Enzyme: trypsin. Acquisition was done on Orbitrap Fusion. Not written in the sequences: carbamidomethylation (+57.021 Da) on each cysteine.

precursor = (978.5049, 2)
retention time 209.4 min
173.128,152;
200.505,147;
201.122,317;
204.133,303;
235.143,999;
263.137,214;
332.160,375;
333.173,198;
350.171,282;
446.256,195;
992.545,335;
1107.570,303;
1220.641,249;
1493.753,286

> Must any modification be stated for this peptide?
No, nothing to report.

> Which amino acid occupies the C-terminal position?
K, that is, lysine.

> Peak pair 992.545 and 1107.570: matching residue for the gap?
The separation is 115.025, consistent with aspartate (D) at residue mass 115.027.

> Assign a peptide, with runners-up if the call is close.
YVSLADSIDGFTQLLEGK (secure, 99%)

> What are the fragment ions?
173.128 → internal SL-CO
201.122 → internal SL
204.133 → y(2)
235.143 → a(2)
263.137 → b(2)
332.160 → b(3)-H2O
333.173 → y(3)
350.171 → b(3)
446.256 → y(4)
992.545 → y(9)
1107.570 → y(10)
1220.641 → y(11)
1493.753 → y(14)

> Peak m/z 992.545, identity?
That's y(9) at m/z 992.545, in other words the last 9 residues (GFTQLLEGK), charge 1+.